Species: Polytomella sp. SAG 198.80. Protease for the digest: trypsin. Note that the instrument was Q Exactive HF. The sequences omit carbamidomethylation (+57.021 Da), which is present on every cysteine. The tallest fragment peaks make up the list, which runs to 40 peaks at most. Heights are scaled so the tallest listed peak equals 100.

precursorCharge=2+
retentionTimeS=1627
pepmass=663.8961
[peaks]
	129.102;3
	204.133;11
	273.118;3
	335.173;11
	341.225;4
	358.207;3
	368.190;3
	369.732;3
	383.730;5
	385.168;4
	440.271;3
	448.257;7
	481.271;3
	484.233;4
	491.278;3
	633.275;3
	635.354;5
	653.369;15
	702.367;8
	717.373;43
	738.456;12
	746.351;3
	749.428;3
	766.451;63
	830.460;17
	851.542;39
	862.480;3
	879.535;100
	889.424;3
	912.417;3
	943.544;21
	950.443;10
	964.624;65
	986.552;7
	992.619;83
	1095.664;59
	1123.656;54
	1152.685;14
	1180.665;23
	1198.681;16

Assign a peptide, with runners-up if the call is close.
ALRPQSIILMGK [99%]

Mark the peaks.
y1-18 129.102
y2 204.133
y3 335.173
b3 341.225
b7^2+ 383.730
b8^2+ 440.271
y4 448.257
b6-18 635.354
b6 653.369
a7 738.456
b7-17 749.428
b7 766.451
a8 851.542
b8 879.535
a9 964.624
b9 992.619
a10 1095.664
b10 1123.656

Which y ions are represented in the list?
y2, y3 and y4.